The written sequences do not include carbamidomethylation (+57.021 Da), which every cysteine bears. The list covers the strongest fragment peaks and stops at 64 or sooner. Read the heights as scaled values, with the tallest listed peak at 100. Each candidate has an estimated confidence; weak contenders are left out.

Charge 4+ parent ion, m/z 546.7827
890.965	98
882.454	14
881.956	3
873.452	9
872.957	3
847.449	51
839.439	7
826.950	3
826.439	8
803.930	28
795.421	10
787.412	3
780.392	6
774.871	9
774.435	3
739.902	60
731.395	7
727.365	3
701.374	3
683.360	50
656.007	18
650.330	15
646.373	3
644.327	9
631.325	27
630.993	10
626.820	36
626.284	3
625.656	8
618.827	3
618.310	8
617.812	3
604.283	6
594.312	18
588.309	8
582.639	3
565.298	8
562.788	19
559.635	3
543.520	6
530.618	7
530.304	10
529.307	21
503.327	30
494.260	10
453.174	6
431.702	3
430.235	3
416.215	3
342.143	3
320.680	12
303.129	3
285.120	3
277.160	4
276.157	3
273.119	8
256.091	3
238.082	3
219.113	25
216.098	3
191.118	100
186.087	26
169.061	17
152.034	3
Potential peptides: {"AFGQSSQLIQHQRVHYRE": "confident"}
PTMs: none; Theoretical neutral mass: 2183.0984 Da; Precursor mass error: +1.5 ppm; Share of listed intensity explained: 69%; Backbone bonds with an ion: 11 of 17; Taxon: Homo sapiens; Order taken from the database: A1-F2, G3-Q4, R13-V14, H15-E18
Peaks accounted for: 186.087 (internal-GQ) | 191.118 (a_2) | 216.098 (internal-QS) | 219.113 (b_2) | 273.119 (internal-GQS) | 285.120 (internal-QSS-H2O) | 303.129 (internal-QSS) | 416.215 (internal-SSQL) | 430.235 (y_6 2+) | 494.260 (y_7 2+) | 562.788 (y_8 2+) | 565.298 (y_13 3+) | 594.312 (y_14 3+) | 604.283 (y_4) | 617.812 (y_9-H2O 2+) | 618.310 (y_9-NH3 2+) | 626.820 (y_9 2+) | 656.007 (y_16 3+) | 683.360 (y_10 2+) | 731.395 (y_11-NH3 2+) | 739.902 (y_11 2+) | 795.421 (y_12-NH3 2+) | 803.930 (y_12 2+) | 847.449 (y_13 2+) | 881.956 (y_14-H2O 2+) | 882.454 (y_14-NH3 2+) | 890.965 (y_14 2+)

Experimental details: This one is from Homo sapiens. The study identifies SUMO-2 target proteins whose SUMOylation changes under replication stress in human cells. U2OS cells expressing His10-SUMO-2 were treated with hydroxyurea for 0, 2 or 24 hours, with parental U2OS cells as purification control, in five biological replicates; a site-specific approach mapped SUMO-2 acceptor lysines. Fragmentation: HCD.